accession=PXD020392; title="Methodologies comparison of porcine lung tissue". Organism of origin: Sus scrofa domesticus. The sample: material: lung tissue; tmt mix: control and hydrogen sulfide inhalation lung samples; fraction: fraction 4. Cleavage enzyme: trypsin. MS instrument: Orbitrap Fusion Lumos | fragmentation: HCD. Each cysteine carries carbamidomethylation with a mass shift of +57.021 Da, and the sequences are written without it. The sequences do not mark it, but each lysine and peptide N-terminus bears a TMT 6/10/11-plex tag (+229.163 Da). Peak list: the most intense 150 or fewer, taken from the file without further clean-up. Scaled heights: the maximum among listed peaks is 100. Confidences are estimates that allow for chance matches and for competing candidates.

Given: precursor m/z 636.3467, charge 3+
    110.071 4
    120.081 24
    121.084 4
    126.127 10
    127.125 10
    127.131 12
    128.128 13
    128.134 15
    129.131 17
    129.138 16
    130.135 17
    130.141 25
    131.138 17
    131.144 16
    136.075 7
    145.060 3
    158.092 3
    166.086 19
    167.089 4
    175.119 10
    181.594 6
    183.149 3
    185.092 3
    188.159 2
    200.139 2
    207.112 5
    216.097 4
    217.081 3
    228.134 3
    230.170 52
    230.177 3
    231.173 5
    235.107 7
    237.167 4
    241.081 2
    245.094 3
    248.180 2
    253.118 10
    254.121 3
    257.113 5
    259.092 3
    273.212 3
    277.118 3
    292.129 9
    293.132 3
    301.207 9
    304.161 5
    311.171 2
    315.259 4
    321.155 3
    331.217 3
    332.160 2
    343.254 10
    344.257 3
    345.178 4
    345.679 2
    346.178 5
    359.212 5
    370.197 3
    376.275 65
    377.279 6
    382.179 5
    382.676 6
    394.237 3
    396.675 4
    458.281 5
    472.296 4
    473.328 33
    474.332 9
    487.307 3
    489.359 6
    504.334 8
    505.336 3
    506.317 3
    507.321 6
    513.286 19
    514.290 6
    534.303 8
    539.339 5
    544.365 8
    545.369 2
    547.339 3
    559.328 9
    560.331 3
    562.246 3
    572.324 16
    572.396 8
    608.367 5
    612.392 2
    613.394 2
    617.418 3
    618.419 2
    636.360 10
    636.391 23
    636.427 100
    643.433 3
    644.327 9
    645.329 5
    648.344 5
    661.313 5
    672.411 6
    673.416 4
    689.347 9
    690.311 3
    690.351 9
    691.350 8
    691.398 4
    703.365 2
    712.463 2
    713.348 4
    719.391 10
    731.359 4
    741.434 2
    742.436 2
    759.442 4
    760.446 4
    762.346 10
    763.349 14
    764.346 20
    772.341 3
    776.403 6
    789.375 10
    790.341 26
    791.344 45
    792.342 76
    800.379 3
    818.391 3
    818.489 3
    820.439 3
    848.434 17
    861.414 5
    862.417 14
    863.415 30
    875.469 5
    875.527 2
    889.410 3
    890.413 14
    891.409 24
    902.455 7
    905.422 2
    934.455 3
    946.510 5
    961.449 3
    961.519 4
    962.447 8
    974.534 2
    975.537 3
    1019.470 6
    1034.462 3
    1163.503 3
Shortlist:
* EVNFELAVQNPVYR	0.90
Intensity explained: 28% | Bonds covered: 11 of 13 | Measured neutral mass: 1906.018 Da | Order not fixed by the main ion series: P11-Y13
Assigned peaks:
175.12 → y1 +R
534.30 → y4 +PVY
648.34 → y5 +N
776.40 → y6 +Q
875.47 → y7 +V
946.51 → y8 +A
359.21 → b1 +E
458.28 → b2 +V
572.32 → b3 +N
719.39 → b4 +F
848.43 → b5 +E
961.52 → b6 +L
158.09 → y1-NH3
321.16 → y2-NH3
331.22 → a1
691.40 → a4
820.44 → a5
120.08 → immonium F
136.08 → immonium Y
230.17 → whole tag
126.13 → reporter ion
127.13 → reporter ion
127.13 → reporter ion
128.13 → reporter ion
128.13 → reporter ion
129.13 → reporter ion
129.14 → reporter ion
130.14 → reporter ion
130.14 → reporter ion
131.14 → reporter ion
131.14 → reporter ion
121.08 → immonium F M+1
231.17 → whole tag M+1
Probable second peptide in the scan: APDMSSSEEFPSFGAQVAPK, charge 4, m/z 635.82; its peaks: y1 376.28, y2 473.33, b3 513.29, y3 544.37, y4 643.43, b4 644.33, b5 731.36, b6 818.39, b7 905.42, b8 1034.46, b9 1163.50